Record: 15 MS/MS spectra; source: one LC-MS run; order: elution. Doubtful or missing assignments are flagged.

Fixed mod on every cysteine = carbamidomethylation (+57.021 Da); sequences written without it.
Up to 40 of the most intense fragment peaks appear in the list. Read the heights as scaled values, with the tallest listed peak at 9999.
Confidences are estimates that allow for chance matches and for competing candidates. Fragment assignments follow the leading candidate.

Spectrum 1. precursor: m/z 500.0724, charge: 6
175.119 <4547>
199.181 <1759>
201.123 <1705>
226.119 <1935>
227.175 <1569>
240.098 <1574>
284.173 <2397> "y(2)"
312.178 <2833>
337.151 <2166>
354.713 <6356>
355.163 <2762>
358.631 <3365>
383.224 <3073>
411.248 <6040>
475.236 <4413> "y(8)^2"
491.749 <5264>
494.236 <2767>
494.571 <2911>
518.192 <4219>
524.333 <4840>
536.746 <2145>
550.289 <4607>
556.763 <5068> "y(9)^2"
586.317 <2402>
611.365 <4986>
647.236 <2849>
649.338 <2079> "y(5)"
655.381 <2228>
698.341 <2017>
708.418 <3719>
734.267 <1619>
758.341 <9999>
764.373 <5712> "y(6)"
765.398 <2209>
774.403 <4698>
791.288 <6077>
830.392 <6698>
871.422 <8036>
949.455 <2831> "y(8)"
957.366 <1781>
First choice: NSSYVHGGVDASGKPQEAVYGQN[Deamidated]DIHHK, probability 55%

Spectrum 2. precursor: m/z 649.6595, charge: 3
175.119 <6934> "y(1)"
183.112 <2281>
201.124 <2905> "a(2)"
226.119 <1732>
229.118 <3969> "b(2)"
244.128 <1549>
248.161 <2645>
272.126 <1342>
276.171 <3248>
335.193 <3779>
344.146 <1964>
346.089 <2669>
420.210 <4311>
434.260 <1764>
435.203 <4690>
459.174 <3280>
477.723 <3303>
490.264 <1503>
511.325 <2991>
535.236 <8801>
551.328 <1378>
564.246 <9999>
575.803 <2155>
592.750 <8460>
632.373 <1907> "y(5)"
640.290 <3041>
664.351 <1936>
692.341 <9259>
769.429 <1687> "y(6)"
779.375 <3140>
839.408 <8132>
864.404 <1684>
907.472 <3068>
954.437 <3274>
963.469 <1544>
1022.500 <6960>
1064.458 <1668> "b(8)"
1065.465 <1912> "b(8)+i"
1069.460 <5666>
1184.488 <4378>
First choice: LDREYEEEIHSLKER picked at isotope +1, probability 80%

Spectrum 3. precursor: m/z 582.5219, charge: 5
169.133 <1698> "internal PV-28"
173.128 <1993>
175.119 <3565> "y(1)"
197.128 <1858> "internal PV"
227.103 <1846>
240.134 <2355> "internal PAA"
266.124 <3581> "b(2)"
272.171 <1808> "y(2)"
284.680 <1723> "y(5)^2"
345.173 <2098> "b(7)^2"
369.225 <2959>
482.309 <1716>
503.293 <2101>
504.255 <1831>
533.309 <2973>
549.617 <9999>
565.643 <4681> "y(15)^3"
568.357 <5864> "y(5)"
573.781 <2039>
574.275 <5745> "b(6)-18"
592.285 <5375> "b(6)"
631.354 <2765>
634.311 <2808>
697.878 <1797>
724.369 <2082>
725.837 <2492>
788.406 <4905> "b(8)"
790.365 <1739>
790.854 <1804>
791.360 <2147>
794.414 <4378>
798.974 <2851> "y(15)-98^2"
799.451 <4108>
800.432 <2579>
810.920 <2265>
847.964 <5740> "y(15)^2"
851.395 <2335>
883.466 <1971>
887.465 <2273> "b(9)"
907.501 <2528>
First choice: HQPAASPVVVRAPPAKPKS[Phospho]PLMPAKPR picked at isotope +1, probability 90%
Modified residues: phosphorylation on S19 | Order not shown by the fragments: H1-Q2, P3-S6, V10-A12, P13-M22, P23-K25

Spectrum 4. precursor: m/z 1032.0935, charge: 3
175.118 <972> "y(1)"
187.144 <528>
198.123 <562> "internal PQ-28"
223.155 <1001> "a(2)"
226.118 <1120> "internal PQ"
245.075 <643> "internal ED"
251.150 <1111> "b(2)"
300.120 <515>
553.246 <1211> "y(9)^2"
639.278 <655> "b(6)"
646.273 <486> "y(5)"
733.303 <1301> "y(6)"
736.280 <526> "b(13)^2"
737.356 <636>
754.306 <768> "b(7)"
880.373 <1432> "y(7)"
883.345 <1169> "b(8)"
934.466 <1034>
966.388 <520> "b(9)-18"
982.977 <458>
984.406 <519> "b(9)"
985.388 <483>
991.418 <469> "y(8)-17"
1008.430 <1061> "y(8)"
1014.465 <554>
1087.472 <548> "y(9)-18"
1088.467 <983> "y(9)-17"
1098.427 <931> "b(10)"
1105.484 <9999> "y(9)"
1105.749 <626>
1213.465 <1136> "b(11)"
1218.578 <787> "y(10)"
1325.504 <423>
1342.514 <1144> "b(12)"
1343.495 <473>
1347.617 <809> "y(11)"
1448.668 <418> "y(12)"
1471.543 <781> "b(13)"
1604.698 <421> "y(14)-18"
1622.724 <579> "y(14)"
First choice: HLGSEDDETNDEESSTEIPQFSSCSHR picked at isotope +1, probability 99%
Modified residues: only the fixed ones | Order not shown by the fragments: H1-L2, G3-D6, S23-H26

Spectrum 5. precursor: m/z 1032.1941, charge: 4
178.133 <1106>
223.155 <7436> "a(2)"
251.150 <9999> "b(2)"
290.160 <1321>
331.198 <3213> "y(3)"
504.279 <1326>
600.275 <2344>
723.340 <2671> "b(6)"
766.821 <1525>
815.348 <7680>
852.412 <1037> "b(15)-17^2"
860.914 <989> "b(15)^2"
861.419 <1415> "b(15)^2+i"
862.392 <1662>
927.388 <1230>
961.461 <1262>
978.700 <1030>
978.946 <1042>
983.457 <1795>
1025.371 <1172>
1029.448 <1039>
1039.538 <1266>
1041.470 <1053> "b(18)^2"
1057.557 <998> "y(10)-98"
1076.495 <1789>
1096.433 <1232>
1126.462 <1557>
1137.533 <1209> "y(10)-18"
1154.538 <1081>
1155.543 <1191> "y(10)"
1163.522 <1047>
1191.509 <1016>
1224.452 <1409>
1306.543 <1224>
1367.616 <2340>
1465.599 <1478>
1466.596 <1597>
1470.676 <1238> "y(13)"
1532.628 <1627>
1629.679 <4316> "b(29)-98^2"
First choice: HLTQQDTRPAEQSLDMDDKDYS[Phospho]EADGLSERTT[Phospho]PSK picked at isotope +1, probability 20% or HLTQQDTRPAEQSLDMDDKDY[Phospho]SEADGLSERTT[Phospho]PSK picked at isotope +1, probability 15% or HLTQQDTRPAEQSLDMDDKDYS[Phospho]EADGLS[Phospho]ERTTPSK picked at isotope +1, probability 5% or HLTQQDTRPAEQSLDMDDKDY[Phospho]SEADGLS[Phospho]ERTTPSK picked at isotope +1, probability 5%

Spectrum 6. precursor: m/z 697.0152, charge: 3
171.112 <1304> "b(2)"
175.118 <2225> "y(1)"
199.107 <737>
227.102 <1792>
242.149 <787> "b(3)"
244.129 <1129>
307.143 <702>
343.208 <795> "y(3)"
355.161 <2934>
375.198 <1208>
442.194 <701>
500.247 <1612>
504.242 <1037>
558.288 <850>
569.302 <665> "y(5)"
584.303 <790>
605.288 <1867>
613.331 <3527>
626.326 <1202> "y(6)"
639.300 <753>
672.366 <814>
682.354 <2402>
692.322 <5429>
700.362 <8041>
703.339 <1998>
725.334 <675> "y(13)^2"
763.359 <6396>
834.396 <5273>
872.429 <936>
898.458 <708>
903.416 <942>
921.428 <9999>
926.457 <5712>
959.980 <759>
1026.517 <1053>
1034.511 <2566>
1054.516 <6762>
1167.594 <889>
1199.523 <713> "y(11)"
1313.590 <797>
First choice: VAAINVAHLEEADEGPEPAR picked at isotope +1, probability 50% or VAAIN[Deamidated]VAHLEEADEGPEPAR, probability 35%
Looks chimeric with: DRVEISPEQLSAASTEAER (3+, m/z 696.68): y(3) 375.198, b(4) 500.247, y(4) 504.242, y(5) 605.288, b(5) 613.331, y(6) 692.322, b(6) 700.362, y(7) 763.359, y(8) 834.396, y(9) 921.428, b(8) 926.457, y(10) 1034.511, b(9) 1054.516, b(10) 1167.594

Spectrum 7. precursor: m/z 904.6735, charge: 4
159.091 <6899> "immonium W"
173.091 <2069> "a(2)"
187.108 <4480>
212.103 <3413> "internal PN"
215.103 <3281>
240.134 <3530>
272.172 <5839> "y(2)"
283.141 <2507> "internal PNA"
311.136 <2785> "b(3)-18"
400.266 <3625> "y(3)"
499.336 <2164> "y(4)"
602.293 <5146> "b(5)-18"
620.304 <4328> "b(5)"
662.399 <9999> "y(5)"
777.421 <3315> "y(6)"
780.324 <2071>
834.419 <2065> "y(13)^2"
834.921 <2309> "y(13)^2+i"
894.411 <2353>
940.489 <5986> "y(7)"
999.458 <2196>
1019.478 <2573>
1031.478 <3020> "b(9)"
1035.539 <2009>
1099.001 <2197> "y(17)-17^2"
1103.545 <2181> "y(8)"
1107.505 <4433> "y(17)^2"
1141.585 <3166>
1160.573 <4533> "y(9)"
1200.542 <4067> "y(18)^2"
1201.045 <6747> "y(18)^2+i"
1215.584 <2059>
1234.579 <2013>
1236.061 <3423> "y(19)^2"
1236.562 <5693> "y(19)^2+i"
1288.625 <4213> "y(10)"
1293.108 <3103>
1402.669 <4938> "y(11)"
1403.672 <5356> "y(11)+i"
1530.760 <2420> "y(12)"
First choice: EAQKYPNAELAWCQEEHKNQGYYDYVKPR picked at isotope +1, probability 85%
Modified residues: only the fixed ones | Order not shown by the fragments: E1-Y5, P6-E9, C13-E16, P28-R29

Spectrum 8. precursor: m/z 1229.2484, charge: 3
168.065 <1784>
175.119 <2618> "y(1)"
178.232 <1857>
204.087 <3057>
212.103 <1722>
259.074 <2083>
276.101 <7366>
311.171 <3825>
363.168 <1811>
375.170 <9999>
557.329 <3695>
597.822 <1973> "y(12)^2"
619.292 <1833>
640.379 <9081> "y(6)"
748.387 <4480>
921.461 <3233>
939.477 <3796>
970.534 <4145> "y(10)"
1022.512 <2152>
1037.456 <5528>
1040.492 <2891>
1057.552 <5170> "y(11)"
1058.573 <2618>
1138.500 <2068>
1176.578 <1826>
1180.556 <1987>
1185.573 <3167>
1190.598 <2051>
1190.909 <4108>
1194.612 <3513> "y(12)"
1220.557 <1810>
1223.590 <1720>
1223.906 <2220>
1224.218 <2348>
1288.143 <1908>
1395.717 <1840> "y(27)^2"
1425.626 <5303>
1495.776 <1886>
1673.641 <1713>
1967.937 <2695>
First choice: QPTAEGS[Phospho]GSDTHSVESLTAQNLSLHSGTATPPLTGR picked at isotope +1, probability 15% or QPT[Phospho]AEGSGSDTHSVESLTAQNLSLHSGTATPPLTGR picked at isotope +1, probability 15% or QPTAEGSGS[Phospho]DTHSVESLTAQNLSLHSGTATPPLTGR picked at isotope +1, probability 10% or QPTAEGSGSDTHSVESLTAQNLS[Phospho]LHSGTATPPLTGR picked at isotope +1, probability 5%

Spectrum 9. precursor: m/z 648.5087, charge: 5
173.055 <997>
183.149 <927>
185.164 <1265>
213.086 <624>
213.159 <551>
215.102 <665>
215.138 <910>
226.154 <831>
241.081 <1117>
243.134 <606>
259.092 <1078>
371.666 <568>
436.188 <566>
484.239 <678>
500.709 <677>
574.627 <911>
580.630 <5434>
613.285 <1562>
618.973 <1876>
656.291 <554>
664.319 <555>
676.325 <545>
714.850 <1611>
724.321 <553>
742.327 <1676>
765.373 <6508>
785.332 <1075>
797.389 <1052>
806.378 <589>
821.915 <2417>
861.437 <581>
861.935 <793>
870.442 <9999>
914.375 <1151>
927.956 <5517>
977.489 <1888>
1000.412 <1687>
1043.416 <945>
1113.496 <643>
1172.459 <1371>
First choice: unidentified

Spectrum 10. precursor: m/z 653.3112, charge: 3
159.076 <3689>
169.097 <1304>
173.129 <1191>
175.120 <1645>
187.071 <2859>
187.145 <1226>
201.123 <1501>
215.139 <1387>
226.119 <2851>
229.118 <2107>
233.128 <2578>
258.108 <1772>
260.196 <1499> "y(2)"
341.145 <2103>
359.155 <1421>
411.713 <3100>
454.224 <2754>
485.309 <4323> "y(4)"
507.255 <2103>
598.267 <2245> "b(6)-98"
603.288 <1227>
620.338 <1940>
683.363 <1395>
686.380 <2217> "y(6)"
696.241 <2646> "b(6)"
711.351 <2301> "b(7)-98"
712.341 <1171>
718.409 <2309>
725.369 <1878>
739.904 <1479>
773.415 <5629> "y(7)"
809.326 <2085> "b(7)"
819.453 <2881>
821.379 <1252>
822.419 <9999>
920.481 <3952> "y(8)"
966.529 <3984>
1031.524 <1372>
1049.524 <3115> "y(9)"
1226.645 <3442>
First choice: CS[Phospho]PTVALVEFSSNPQLK picked at isotope +1, probability 75% or CSPT[Phospho]VALVEFSSNPQLK picked at isotope +1, probability 20%

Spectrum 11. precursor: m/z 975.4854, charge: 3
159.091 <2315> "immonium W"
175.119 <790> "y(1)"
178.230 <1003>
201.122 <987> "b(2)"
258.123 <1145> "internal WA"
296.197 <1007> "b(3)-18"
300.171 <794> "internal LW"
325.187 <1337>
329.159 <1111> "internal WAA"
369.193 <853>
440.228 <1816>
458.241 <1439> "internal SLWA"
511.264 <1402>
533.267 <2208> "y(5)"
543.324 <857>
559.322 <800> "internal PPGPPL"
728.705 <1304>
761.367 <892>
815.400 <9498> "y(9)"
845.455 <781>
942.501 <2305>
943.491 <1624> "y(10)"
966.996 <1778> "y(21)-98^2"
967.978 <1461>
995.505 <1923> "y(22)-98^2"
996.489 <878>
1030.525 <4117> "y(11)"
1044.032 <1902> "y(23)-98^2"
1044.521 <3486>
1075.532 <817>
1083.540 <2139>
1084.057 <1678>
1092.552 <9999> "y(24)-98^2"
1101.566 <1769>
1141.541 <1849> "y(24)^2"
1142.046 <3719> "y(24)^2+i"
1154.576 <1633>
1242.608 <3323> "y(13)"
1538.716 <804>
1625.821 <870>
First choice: LSLWAAPPGPPLSGGLS[Phospho]PDSKPGGAPSSSR picked at isotope +1, probability 80% or LSLWAAPPGPPLS[Phospho]GGLSPDSKPGGAPSSSR picked at isotope +1, probability 10%

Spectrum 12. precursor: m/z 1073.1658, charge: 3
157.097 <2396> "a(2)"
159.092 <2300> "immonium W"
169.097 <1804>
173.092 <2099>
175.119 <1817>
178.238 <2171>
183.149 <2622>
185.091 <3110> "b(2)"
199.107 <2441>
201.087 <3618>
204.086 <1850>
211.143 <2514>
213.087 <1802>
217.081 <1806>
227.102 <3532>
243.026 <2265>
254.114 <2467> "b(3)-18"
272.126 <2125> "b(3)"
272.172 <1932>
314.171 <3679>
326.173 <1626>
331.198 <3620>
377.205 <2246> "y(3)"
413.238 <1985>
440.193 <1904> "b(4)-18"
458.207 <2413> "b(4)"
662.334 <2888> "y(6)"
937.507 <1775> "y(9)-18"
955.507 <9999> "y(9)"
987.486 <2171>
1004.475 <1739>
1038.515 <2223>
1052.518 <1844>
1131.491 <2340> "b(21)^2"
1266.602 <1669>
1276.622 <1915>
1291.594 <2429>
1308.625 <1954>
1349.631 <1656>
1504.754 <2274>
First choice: SPSWISASMTEPLEHAEGVAT[Phospho]PPVGEVTEK picked at isotope +1, probability 40% or SPSWIS[Phospho]ASMTEPLEHAEGVATPPVGEVTEK picked at isotope +1, probability 5% or SPSWISAS[Phospho]MTEPLEHAEGVATPPVGEVTEK picked at isotope +1, probability 5%

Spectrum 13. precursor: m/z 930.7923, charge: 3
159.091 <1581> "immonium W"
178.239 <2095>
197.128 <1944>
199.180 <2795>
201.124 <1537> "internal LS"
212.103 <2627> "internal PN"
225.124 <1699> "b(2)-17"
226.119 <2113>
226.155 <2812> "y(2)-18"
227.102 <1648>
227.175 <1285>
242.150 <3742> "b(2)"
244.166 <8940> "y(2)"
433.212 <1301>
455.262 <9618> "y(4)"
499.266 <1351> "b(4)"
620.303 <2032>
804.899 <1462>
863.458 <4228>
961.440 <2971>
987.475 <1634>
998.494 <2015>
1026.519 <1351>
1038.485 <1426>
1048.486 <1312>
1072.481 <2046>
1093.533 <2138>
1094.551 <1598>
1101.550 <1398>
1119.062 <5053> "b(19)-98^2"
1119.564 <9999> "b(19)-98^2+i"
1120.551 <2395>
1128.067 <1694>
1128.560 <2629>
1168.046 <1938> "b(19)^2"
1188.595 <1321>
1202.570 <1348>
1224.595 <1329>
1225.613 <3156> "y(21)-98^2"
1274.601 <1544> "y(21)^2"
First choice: LQWAIDEEELRRS[Phospho]LSELADPNPK picked at isotope +1, probability 30% or LQWAIDEEELRRSLS[Phospho]ELADPNPK picked at isotope +1, probability 30%

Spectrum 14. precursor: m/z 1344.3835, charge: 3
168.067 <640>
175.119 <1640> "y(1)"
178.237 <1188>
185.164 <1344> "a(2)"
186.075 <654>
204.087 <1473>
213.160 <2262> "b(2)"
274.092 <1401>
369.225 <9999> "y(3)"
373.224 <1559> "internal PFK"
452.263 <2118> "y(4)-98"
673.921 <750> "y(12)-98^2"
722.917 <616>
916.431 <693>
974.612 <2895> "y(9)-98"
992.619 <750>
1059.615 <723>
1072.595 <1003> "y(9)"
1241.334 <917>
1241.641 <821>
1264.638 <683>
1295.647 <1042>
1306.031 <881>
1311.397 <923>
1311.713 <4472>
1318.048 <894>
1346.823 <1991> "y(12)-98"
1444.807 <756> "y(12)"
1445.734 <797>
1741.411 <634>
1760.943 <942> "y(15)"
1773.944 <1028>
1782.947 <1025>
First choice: IVVTGNNEDISFSRPADLDLIQSTPFKPLALKT[Phospho]PPR picked at isotope +1, probability 50%

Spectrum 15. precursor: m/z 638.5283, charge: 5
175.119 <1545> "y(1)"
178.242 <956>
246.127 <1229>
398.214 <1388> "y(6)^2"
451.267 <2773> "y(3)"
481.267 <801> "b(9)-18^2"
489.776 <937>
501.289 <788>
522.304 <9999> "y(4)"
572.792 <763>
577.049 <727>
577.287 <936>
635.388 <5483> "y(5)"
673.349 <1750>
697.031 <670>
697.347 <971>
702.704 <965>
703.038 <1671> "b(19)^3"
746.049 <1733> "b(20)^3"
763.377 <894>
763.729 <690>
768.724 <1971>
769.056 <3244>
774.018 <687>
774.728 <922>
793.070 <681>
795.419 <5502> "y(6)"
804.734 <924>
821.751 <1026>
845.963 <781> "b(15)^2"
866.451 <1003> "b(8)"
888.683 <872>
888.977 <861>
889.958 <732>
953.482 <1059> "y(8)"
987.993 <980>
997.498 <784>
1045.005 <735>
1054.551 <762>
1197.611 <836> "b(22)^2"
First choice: N[Deamidated]SKPVHTTILNPHIHLMGDESACIAYIR, probability 30% or NSKPVHTTILN[Deamidated]PHIHLMGDESACIAYIR, probability 30% or NSKPVHTTILNPHIHLMGDESACIAYIR picked at isotope +1, probability 20%

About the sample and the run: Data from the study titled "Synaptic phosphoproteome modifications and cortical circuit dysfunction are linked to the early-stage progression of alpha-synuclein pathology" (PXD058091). The sample was prepared from Mus musculus. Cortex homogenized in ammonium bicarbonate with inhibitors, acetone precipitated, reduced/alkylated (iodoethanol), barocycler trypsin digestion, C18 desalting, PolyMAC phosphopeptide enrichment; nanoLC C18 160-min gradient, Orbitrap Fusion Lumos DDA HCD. Sample details: strain: C57; material: sensorimotor cortex homogenate; treatment: alpha-synuclein preformed fibrils; time: 3 months post-injection; extract: phosphopeptide enrichment (PolyMAC). Proteins were proteolysed with trypsin. Spectra were acquired by HCD fragmentation; the instrument was Orbitrap Fusion Lumos.